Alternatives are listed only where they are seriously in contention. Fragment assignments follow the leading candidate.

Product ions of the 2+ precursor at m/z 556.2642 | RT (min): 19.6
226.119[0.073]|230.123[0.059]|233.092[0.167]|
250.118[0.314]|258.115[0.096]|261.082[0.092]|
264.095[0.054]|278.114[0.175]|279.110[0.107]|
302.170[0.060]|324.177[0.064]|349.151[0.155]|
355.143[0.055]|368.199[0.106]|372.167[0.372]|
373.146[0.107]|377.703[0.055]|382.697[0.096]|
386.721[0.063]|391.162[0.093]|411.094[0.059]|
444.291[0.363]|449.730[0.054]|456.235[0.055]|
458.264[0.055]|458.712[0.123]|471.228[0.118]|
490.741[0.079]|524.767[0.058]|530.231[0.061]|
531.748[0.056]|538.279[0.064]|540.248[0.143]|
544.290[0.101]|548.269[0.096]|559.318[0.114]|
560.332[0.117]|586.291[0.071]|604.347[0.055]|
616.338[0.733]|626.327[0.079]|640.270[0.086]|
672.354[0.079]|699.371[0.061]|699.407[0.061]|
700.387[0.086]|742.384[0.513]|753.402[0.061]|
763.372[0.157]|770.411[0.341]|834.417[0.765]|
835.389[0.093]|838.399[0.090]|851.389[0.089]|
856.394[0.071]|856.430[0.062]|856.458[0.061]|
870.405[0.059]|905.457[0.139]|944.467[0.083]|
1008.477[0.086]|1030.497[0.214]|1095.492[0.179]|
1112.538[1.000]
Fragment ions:
- a2, 250.118
- b2-NH3, 261.082
- b2, 278.114
- b3, 349.151
- y4, 444.291
- y5, 559.318
- y6, 616.338
- y7, 763.372
- y8-CH4SO, 770.411
- y8, 834.417
Candidate: NYAM[+15.9949]GDVVAR
Assignment confidence: 0.99
Close rivals: none
Chemical formula: C46H74N14O16S | Calculated monoisotopic mass: 1110.5128 Da | Precursor error: +0.9 ppm | Source protein: Leucine--tRNA ligase (leuS, B8GW27) | Protein positions: 55-64 | Precursor neutral mass: 1110.514 Da | Order not shown by the fragments: N1-Y2, V7-R10

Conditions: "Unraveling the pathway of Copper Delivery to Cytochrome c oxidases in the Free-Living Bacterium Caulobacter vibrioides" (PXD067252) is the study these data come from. In terms of species, the sample is from Caulobacter vibrioides NA1000. Cleavage enzyme: trypsin. For these measurements the instrument was timsTOF Pro.